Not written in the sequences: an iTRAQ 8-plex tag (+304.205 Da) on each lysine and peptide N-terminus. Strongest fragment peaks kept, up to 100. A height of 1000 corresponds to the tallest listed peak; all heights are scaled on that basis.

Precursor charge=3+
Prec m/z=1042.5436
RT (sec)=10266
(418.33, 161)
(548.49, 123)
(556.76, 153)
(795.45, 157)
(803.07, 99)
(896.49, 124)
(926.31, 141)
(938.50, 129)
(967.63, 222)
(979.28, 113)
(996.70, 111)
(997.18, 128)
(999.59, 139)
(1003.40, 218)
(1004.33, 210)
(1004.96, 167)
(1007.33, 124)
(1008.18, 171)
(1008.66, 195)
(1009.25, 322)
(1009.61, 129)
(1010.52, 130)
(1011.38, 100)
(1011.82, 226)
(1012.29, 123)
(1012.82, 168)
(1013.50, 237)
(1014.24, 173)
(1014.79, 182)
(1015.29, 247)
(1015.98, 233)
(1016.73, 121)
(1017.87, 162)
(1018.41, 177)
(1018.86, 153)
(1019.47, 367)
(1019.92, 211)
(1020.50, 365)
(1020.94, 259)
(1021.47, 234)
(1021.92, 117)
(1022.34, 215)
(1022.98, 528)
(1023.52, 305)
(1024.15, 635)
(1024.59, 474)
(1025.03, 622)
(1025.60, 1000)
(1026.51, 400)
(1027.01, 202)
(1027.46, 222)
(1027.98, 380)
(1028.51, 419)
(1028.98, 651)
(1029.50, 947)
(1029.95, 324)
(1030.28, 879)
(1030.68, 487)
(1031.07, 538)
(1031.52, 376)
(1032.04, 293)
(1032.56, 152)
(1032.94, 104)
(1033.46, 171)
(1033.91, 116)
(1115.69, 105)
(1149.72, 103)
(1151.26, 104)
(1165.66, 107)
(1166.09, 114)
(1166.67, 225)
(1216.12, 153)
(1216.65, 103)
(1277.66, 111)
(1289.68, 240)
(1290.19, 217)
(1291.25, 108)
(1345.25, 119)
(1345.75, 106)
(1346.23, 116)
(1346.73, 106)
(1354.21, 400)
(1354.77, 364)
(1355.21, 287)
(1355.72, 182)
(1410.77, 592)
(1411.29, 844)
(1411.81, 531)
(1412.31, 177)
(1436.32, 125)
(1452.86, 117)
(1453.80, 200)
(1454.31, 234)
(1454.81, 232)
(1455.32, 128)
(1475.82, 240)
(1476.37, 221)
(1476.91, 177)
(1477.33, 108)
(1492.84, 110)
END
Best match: IEFTPEQIEEFKEAFQLFDR selected as M+1, probability 55% or IEFTPEQ[Deamidated]IEEFKEAFQLFDR, probability 15%
The extra dalton could be deamidation or an isotope peak.
Explained peaks under the best match: 896.49 = y(7); 1025.60 = y(8); 803.07 = y(10)(2+); 1165.66 = y(16)(2+); 1216.12 = y(17)(2+); 1289.68 = y(18)(2+); 1354.21 = y(19)(2+); 418.33 = b(1); 795.45 = b(4); 1149.72 = b(7); 1475.82 = b(19)(2+); 1026.51 = y(8) isotope

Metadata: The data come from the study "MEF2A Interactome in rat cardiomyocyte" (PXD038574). The analysed material came from Rattus norvegicus. Recorded for this sample: strain: Sprague Dawley; material: primary neonatal cardiomyocytes; treatment: anti-Flag immunoprecipitation; medium: DMEM/F12 with 10% fetal bovine serum; mixed conditions: 3 Flag-MEF2A transfected and 3 non-transfected control IPs. Protease for the digest: trypsin. Spectra were recorded on Orbitrap Fusion using CID fragmentation. The fragment scans are low resolution (about ±0.5 m/z).